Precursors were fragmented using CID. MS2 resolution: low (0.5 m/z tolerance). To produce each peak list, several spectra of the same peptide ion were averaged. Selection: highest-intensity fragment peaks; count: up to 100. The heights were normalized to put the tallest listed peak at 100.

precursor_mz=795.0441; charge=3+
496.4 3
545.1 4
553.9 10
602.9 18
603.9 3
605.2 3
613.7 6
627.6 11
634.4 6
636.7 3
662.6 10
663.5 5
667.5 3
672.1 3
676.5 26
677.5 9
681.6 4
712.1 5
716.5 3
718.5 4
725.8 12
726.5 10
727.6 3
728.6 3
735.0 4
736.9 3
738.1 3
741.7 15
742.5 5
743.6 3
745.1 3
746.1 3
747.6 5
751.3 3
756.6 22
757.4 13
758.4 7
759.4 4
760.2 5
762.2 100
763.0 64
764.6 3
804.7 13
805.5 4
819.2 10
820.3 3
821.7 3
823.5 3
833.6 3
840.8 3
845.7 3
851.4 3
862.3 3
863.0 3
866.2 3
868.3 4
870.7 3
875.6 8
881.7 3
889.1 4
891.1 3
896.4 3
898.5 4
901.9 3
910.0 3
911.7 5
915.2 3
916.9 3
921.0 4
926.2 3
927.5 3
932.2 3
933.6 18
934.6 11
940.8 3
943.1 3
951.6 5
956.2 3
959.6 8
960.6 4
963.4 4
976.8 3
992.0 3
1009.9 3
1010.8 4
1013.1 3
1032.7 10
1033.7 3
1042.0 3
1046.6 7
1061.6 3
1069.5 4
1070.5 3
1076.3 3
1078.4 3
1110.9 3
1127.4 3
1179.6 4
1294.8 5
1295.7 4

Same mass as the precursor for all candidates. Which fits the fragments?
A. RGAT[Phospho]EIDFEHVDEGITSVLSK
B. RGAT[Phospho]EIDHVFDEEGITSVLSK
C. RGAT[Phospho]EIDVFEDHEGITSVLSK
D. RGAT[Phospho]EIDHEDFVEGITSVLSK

D fits best.

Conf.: 0.99
Interpreted peaks: 634.4 [y6]; 747.6 [y7]; 804.7 [y8]; 933.6 [y9]; 1032.7 [y10]; 1179.6 [y11]; 1294.8 [y12]; 959.6 [y17(2+)]; 823.5 [b7]; 602.9 [b10(2+)]; 676.5 [b11(2+)]; 725.8 [b12(2+)]; 819.2 [b14(2+)]; 553.9 [b10-H3PO4(2+)]; 627.6 [b11-H3PO4(2+)]; 741.7 [b13-H3PO4(2+)]; 762.2 [parent-H3PO4(3+)]; 805.5 [y8 iso1]; 934.6 [y9 iso1]; 1033.7 [y10 iso1]; 1295.7 [y12 iso1]